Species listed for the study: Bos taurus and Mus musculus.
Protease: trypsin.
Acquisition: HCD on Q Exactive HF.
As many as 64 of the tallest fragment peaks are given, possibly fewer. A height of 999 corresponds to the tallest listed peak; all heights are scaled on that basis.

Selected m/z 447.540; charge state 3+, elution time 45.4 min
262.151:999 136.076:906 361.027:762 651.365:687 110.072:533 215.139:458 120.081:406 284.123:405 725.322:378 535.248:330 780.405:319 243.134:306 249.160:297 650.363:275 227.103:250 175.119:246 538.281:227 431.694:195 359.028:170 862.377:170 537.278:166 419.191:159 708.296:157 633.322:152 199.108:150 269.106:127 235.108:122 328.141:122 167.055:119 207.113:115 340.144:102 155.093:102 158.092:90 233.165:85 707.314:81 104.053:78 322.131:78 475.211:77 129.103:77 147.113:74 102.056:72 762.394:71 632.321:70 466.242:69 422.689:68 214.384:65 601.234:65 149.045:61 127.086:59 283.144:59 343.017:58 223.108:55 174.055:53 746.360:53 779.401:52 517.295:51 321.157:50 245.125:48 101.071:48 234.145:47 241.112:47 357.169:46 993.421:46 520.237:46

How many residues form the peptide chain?
Peptide length = 11 residues.

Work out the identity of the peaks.
175.119 (y1 +R), 262.151 (y2 +S), 535.248 (y5 +GTD), 725.322 (y6 +W(+3.99)), 862.377 (y7 +H), 431.694 (y7(2+)), 993.421 (y8 +M), 158.092 (y1-NH3), 245.125 (y2-NH3), 707.314 (y6-H2O), 708.296 (y6-NH3), 422.689 (y7-H2O(2+)), 249.160 (a2), 340.144 (int AMH), 104.053 (Imm-M), 110.072 (Imm-H), 136.076 (Imm-Y)

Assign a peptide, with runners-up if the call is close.
* IYAMHW(+3.99)GTDSR [high]

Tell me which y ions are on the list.
y1, y2, y5, y6, y7 and y8.

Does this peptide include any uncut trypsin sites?
The peptide contains none.

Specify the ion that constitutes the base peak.
m/z 262.151 is assigned as y2, that is, the last 2 residues (SR), charge 1+.

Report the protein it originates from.
Guanine nucleotide-binding protein G(I)/G(S)/G(T) subunit beta-2 (GNB2, P11017, Bos taurus), residues 58 to 68; number of other genes with the same peptide: 3.